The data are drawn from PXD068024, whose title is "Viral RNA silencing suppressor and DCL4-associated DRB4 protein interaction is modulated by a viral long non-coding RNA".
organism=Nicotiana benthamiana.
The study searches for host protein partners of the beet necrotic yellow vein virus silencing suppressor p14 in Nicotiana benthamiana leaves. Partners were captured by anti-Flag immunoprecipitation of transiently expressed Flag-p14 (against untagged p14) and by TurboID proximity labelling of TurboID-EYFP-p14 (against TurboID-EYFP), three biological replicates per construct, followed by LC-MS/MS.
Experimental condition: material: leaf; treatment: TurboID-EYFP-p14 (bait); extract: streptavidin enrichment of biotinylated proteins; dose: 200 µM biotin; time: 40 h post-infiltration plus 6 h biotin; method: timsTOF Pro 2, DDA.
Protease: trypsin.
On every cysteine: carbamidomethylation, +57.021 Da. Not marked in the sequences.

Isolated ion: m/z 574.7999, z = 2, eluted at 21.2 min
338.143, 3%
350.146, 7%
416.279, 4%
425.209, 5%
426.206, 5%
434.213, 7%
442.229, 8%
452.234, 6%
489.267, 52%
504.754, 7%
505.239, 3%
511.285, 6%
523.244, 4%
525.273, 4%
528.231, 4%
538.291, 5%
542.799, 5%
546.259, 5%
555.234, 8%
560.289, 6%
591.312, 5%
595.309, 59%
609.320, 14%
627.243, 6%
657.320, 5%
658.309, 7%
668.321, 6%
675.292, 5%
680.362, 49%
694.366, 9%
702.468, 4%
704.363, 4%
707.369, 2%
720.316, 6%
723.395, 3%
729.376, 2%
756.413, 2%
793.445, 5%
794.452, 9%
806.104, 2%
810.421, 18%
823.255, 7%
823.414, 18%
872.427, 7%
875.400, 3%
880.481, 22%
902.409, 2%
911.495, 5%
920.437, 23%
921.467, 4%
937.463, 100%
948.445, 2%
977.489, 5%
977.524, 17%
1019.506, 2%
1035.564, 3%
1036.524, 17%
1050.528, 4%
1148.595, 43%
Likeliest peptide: GNPSIAALYDK
ID confidence: confident
Modified residues: none; Chemical formula: C51H81N13O17; Precursor error: -1.8 ppm; Explained intensity: 35%; Cleavages seen: 7 of 10; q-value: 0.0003; Observed mass: 1147.585 Da
Fragment assignments:
338.143, 3% <b4-H2O>
350.146, 7% <?>
416.279, 4% <?>
425.209, 5% <y3>
426.206, 5% <?>
434.213, 7% <?>
442.229, 8% <?>
452.234, 6% <?>
489.267, 52% <y9^2+>
504.754, 7% <?>
505.239, 3% <?>
511.285, 6% <?>
523.244, 4% <b6-NH3>
525.273, 4% <?>
528.231, 4% <?>
538.291, 5% <y4>
542.799, 5% <?>
546.259, 5% <?>
555.234, 8% <?>
560.289, 6% <?>
591.312, 5% <y5-H2O>
595.309, 59% <?>
609.320, 14% <y5>
627.243, 6% <?>
657.320, 5% <?>
658.309, 7% <?>
668.321, 6% <?>
675.292, 5% <?>
680.362, 49% <y6>
694.366, 9% <?>
702.468, 4% <?>
704.363, 4% <?>
707.369, 2% <b8-NH3>
720.316, 6% <?>
723.395, 3% <?>
729.376, 2% <?>
756.413, 2% <?>
793.445, 5% <y7>
794.452, 9% <?>
806.104, 2% <?>
810.421, 18% <?>
823.255, 7% <?>
823.414, 18% <?>
872.427, 7% <?>
875.400, 3% <?>
880.481, 22% <y8>
902.409, 2% <?>
911.495, 5% <?>
920.437, 23% <?>
921.467, 4% <?>
937.463, 100% <?>
948.445, 2% <?>
977.489, 5% <?>
977.524, 17% <y9>
1019.506, 2% <?>
1035.564, 3% <?>
1036.524, 17% <?>
1050.528, 4% <?>
1148.595, 43% <precursor>